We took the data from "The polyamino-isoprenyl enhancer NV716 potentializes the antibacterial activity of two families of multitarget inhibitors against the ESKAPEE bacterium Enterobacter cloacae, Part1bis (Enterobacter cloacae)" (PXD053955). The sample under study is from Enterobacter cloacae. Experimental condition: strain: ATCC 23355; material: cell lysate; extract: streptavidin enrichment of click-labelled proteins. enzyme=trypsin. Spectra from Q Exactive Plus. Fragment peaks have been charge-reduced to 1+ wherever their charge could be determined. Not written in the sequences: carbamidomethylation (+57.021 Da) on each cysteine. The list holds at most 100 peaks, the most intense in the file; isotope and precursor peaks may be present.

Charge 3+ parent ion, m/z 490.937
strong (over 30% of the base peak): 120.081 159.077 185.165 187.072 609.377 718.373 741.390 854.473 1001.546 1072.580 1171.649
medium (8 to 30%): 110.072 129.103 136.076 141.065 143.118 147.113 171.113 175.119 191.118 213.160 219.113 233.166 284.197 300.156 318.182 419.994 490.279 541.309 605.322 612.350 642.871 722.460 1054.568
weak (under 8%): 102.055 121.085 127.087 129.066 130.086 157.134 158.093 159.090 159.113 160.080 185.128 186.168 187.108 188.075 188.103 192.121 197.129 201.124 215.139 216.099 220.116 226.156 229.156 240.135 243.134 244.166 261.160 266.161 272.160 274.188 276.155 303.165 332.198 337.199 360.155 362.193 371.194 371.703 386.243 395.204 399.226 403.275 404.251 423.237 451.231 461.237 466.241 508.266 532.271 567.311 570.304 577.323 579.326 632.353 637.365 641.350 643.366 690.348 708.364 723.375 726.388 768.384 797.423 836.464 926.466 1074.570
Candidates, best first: {"DALVAFLEAHKEK": "high, 99%"}
Modifications: none; Molecular formula: C67H107N17O20; Matched intensity: 74%; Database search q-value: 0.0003; Measured neutral mass: 1469.789 Da
Fragment annotation:
  102.055 E immonium
  110.072 H immonium
  120.081 F immonium
  121.085 F immonium M+1
  129.103 y1-H2O
  130.086 y1-NH3
  143.118 internal VA-CO
  147.113 y1
  157.134 internal AL-CO
  159.077 a2
  160.080 a2 M+1
  171.113 internal VA
  185.128 internal AL
  185.165 internal LV-CO
  186.168 internal LV-CO M+1
  187.072 b2
  188.075 b2 M+1
  191.118 internal AF-CO
  192.121 internal AF-CO M+1
  213.160 internal LV
  215.139 internal LE-CO
  219.113 internal AF
  220.116 internal AF M+1
  233.166 internal FL-CO
  243.134 internal LE
  261.160 internal FL
  266.161 internal HK
  272.160 a3
  276.155 y2
  284.197 internal ALV
  300.156 b3
  318.182 internal VAF
  332.198 internal AFL
  337.199 internal AHK
  362.193 y6-H2O++
  371.194 y6++
  386.243 y3-H2O
  395.204 internal HKE
  399.226 b4
  404.251 y3
  451.231 internal LEAH
  461.237 internal AFLE
  466.241 internal EAHK
  541.309 y4
  577.323 y10-H2O++
  612.350 y5
  642.871 y11++
  723.375 y6-H2O
  741.390 y6
  836.464 y7-H2O
  854.473 y7
  1001.546 y8
  1054.568 y9-H2O
  1072.580 y9
  1171.649 y10